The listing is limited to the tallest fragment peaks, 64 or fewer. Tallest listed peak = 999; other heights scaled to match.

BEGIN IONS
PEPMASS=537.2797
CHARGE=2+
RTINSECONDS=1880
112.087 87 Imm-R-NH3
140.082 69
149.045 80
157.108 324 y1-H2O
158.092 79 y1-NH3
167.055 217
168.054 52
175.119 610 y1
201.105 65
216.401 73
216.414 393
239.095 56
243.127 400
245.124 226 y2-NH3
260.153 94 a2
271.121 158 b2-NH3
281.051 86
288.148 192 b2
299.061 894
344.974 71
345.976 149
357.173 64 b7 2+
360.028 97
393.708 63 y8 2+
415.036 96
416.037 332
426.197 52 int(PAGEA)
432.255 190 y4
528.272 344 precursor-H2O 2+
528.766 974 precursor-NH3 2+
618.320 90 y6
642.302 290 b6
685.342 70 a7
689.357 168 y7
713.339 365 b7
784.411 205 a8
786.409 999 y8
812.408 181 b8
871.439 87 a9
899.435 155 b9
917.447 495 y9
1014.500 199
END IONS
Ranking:
  RMPAGEAVSR (secure)
PTMs: none
Chemical formula: C43H76N16O14S
Theoretical neutral mass: 1072.5448 Da
Share of listed intensity explained: 66%
Protein match: NADH-ubiquinone oxidoreductase (NAMH_1421, B9L625)
Precursor neutral mass: 1072.545 Da
Residues the ladder does not order: G5-E6

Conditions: Origin (species): Nautilia sp. PV-1. Cells lysed in Laemmli buffer with sonication and urea, SDS-PAGE gel bands trypsin-digested, peptides desalted on a precolumn and separated on a 75 µm nano column; label-free spectral counting on Q Exactive HF with nanoelectrospray. Recorded for this sample: strain: PV-1; material: cells; genome: NZ_CP026530. Protein cleavage by trypsin. For these measurements the instrument was Q Exactive HF.